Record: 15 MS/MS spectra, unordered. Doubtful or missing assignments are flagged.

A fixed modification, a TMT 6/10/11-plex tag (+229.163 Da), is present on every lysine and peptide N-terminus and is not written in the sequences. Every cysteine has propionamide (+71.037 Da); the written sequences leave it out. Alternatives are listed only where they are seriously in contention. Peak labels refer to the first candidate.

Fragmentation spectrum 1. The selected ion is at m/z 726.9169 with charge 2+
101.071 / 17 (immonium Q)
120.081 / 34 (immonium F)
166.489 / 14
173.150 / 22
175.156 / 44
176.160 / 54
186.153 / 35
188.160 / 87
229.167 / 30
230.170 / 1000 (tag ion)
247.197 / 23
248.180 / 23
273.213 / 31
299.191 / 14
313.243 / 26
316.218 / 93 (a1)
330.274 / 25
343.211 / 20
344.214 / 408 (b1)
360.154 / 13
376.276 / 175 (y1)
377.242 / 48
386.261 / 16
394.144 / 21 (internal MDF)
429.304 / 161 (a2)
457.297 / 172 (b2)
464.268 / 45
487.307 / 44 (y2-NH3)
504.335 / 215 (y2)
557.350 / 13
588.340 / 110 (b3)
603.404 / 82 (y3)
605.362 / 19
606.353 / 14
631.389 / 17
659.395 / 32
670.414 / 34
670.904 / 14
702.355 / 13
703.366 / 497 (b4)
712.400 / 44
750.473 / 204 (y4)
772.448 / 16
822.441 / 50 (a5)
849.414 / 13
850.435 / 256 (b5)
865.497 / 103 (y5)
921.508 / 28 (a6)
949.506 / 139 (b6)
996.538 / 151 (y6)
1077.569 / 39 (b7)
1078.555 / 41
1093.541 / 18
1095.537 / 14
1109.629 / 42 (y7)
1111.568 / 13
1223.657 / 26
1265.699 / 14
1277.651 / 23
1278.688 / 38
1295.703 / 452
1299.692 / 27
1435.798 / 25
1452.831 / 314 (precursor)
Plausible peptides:
* NIMDFVQK 99%
Calculated mass: 1451.8212 Da
Species: Mus musculus

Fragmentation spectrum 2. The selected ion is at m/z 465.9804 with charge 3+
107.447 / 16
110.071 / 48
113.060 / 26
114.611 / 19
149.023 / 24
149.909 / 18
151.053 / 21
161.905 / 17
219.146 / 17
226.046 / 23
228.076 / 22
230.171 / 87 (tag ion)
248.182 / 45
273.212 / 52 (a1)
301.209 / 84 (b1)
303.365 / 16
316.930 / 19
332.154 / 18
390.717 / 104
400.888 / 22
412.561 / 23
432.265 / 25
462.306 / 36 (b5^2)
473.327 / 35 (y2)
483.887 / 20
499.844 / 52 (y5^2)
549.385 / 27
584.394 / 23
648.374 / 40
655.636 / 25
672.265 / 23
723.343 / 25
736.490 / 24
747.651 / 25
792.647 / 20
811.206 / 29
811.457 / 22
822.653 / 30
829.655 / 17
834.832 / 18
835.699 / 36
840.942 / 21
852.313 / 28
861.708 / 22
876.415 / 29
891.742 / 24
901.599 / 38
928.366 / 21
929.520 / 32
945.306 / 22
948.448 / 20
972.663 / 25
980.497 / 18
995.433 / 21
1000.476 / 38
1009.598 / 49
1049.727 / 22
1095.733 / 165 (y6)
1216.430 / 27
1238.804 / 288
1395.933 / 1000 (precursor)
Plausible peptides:
* APPAKPK 80%

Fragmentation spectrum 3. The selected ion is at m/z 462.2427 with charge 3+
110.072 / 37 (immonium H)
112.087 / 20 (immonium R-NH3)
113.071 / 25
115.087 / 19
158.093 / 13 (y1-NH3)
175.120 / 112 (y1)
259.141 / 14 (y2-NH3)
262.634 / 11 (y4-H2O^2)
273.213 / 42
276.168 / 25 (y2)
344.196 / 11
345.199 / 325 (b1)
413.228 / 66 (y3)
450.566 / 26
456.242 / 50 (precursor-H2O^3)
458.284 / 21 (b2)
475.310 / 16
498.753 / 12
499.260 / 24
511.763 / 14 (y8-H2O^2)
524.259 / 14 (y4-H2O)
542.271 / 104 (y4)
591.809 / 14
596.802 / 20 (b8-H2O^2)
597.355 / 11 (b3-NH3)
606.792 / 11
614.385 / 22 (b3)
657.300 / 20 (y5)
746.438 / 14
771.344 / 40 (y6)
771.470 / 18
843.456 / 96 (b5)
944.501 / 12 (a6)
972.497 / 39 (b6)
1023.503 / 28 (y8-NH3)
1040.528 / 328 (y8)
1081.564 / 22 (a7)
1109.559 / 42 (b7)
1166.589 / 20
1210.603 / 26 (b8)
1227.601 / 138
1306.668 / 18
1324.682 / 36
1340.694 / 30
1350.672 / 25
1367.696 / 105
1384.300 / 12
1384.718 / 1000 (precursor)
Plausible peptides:
* DLRNDEHTR 99%
Calculated mass: 1383.7058 Da
Species: Mus musculus

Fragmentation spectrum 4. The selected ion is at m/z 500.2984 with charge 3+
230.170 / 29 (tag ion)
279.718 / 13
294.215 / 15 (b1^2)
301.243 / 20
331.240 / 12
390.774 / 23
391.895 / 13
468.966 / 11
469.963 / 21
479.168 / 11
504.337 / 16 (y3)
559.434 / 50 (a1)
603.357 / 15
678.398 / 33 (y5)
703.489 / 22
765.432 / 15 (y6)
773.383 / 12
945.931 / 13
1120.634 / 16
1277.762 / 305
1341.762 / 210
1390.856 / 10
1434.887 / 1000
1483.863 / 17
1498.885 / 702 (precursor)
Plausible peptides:
* KM(+15.99)SSSGAK 90%
Calculated mass: 1497.8793 Da
Species: Mus musculus

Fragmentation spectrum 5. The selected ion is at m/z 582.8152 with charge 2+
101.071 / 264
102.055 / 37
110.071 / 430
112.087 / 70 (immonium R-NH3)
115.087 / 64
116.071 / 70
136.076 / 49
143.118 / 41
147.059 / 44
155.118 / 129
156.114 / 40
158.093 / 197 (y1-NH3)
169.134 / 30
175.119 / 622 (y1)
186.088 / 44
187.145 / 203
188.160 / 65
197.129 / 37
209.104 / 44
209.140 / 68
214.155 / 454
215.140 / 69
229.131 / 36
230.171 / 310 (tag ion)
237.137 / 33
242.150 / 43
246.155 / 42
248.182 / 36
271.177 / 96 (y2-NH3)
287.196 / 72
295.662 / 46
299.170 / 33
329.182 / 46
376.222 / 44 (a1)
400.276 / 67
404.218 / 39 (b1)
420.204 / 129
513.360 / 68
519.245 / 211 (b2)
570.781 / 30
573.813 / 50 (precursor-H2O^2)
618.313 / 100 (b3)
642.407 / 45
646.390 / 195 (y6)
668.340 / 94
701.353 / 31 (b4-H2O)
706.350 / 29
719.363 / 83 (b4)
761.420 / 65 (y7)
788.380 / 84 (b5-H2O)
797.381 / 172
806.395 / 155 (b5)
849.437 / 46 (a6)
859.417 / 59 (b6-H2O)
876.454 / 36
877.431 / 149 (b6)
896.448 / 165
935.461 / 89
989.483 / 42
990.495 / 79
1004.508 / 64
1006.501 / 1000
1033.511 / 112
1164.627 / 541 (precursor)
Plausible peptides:
* CDVTSALR 99%
Calculated mass: 1163.6171 Da
Species: Mus musculus

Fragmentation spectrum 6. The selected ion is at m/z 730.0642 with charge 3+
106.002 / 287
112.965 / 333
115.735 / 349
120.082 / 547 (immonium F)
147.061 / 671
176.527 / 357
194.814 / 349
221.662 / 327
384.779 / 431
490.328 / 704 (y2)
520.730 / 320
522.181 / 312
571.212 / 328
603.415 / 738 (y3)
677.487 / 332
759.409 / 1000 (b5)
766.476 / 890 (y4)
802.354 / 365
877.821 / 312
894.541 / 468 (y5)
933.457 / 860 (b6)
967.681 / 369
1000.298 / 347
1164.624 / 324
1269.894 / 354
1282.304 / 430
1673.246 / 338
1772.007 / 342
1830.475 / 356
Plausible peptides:
* SIEEACFTLQYLNK 90%
Calculated mass: 2187.1651 Da
Species: Mus musculus

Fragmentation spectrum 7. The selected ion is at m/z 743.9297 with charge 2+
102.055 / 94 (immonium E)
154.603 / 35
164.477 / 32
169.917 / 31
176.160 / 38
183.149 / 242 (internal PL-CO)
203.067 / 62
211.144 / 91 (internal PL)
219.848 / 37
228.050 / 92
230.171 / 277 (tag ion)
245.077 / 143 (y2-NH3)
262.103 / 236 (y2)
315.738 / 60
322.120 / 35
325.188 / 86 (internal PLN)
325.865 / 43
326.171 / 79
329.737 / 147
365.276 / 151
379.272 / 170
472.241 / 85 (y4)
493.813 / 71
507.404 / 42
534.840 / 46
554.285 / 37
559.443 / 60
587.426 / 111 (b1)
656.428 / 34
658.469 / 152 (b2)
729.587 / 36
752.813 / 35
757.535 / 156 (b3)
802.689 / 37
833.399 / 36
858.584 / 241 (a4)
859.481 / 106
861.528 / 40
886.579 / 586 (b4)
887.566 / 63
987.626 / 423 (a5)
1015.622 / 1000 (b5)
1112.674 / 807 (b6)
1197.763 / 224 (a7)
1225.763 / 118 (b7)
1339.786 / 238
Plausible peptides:
* KAVEEPLNE 99%
Calculated mass: 1485.8445 Da
Species: Mus musculus

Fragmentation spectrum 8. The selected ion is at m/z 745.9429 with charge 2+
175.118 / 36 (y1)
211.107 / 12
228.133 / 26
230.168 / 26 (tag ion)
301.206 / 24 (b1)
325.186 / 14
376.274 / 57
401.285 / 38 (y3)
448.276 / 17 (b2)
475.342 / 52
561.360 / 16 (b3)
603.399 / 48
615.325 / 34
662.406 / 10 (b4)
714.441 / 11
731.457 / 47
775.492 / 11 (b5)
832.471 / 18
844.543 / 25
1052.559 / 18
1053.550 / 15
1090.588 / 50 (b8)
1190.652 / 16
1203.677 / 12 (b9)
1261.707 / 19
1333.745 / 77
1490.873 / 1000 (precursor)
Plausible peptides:
* AFLTLAEDILR 90%
Calculated mass: 1489.8707 Da
Species: Mus musculus

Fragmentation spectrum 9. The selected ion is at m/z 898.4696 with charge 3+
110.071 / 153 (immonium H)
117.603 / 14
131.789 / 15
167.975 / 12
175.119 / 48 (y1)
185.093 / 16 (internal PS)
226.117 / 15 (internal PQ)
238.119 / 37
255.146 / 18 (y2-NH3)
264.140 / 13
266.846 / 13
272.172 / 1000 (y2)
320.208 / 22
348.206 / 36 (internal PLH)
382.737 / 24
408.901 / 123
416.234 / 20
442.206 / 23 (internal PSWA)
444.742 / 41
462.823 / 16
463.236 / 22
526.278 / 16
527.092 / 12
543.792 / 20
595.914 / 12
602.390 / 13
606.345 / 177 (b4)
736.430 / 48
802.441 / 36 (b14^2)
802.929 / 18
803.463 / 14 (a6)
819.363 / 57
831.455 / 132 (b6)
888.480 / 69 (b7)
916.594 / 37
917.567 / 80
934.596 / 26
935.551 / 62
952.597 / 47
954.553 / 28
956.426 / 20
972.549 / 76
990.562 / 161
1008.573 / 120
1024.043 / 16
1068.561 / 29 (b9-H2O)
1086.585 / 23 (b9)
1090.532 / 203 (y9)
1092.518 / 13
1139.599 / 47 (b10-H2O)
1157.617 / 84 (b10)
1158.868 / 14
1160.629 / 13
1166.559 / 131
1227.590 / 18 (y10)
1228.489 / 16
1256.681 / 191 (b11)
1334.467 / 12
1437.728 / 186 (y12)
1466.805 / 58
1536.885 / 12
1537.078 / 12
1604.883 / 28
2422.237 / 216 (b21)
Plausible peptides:
* AGTFPQGPTAVPLHPSWAYVDPR 90%
Calculated mass: 2692.3965 Da
Species: Mus musculus

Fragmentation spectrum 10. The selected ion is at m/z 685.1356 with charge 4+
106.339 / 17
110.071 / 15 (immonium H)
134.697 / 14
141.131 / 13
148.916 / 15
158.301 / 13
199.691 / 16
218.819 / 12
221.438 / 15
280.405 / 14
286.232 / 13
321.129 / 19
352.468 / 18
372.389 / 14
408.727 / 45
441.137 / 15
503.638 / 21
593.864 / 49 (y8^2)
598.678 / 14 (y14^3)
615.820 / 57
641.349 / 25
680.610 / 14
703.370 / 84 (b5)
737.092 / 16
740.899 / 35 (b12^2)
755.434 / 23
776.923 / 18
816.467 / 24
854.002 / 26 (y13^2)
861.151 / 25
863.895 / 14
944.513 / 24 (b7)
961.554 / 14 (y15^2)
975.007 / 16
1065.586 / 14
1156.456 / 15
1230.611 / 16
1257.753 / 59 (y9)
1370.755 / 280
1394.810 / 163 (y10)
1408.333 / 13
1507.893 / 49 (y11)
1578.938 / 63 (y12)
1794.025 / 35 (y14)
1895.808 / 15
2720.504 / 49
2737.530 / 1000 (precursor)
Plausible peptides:
* AAMEALQSQALHATSQQPLRK 90%
Calculated mass: 2736.5111 Da
Species: Mus musculus

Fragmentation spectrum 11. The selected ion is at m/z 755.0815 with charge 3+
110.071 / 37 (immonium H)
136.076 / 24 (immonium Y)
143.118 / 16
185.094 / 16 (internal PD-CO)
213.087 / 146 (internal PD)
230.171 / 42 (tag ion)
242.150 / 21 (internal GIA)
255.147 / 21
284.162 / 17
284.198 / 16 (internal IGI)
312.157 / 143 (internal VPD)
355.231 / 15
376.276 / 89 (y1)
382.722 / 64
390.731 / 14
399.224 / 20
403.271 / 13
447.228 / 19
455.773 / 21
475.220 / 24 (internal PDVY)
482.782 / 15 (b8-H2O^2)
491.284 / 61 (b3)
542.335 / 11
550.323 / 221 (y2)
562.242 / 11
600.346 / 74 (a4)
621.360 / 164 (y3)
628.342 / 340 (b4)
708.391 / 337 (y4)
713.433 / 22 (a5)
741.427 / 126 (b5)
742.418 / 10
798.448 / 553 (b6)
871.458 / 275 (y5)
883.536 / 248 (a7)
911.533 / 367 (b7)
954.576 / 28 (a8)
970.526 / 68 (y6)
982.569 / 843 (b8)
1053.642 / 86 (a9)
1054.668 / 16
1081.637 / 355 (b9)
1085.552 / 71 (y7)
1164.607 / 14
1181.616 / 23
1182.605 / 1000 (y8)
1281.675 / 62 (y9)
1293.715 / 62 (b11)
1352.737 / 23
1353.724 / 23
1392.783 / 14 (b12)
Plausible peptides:
* GFGHIGIAVPDVYSACK 99%
Calculated mass: 2262.2237 Da
Species: Mus musculus

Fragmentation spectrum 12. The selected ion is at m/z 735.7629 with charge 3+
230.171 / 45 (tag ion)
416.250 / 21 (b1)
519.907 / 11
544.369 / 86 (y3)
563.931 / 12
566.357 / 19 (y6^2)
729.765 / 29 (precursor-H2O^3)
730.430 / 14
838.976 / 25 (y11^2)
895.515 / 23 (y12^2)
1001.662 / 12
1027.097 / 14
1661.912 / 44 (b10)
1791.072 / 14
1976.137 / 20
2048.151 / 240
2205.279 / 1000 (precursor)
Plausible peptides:
* WLSSEIEETKPAK 90%
Calculated mass: 2204.2661 Da
Species: Mus musculus

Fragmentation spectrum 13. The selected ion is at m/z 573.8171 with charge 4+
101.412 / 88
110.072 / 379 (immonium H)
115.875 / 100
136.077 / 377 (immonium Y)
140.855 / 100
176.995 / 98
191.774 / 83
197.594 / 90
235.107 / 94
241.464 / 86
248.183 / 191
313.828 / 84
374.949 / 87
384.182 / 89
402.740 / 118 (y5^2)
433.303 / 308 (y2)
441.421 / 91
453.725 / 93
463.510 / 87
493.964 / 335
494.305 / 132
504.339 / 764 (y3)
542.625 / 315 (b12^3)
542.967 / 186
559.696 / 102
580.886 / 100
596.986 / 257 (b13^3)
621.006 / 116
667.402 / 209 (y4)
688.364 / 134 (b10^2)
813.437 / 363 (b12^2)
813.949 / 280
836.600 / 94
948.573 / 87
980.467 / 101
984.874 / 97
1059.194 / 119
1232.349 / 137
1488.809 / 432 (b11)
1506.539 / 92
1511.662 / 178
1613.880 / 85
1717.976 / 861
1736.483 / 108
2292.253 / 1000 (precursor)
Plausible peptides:
* NLRDQADFSVLHYAGK 90%
Calculated mass: 2291.2428 Da
Species: Mus musculus

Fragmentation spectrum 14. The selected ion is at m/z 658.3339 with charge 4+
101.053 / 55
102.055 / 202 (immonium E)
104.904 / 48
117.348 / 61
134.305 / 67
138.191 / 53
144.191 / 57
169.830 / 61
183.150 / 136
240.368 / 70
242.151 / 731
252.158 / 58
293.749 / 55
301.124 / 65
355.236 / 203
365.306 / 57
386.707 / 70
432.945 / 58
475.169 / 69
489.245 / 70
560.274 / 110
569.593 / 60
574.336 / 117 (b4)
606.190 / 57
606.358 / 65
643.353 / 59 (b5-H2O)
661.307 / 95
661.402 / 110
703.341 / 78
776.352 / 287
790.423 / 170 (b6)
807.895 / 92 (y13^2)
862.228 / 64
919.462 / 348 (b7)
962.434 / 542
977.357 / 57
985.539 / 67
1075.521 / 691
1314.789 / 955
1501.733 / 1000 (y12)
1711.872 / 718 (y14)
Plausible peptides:
* TVSGSEEPLPDTYRPPEELER 90%
Calculated mass: 2629.3074 Da
Species: Mus musculus

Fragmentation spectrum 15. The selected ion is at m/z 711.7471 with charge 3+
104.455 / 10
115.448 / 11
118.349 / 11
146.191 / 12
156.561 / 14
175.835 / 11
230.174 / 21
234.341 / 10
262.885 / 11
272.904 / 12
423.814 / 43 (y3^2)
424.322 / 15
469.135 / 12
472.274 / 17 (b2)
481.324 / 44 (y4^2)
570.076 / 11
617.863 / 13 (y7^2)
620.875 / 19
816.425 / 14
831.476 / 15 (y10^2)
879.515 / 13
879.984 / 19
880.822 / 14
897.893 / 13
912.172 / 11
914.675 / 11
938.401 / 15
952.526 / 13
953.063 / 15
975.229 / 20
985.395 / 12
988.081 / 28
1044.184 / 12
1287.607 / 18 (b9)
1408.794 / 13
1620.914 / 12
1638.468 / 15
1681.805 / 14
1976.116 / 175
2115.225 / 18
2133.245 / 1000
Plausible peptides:
* NQWQLSADDLKK 90%
Calculated mass: 2132.2198 Da
Species: Mus musculus

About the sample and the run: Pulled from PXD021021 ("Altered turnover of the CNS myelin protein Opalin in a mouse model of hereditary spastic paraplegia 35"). The sample comes from Mus musculus. The study asks how loss of fatty acid 2-hydroxylase (FA2H), the cause of spastic paraplegia 35, changes the protein make-up of central nervous system myelin. Brain myelin from wild-type and FA2H knockout mice aged 6, 13 and 17 months was compared by TMT-labelled quantitative proteomics. Protein cleavage by trypsin. Analysis was carried out on LTQ Orbitrap Velos. Peaks come from MaxQuant's processed lists, in which most multiply charged fragments are given as 1+.